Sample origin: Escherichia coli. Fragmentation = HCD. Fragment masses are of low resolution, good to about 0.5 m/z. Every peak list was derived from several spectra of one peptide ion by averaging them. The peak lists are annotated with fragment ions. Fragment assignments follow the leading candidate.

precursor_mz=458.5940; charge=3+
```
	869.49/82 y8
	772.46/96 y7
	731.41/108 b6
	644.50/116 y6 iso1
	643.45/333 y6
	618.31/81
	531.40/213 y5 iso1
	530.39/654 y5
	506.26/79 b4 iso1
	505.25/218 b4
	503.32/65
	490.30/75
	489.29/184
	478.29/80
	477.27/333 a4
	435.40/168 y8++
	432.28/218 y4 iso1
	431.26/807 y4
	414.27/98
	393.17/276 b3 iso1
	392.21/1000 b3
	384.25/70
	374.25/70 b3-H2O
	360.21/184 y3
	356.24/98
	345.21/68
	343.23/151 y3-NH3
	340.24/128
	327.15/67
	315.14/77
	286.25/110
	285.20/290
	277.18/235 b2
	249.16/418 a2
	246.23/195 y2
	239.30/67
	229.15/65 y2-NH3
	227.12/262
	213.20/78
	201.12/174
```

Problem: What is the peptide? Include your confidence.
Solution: YIDIPELVANVK
Reliability: firm

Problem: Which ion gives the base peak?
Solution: m/z: 392.21 | Ion: b3 | Description: the first 3 residues (YID), charge 1+

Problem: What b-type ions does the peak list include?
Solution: b2, b3, b4 and b6.

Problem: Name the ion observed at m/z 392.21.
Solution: It is b3 at m/z 392.21: the first 3 residues (YID), charge 1+.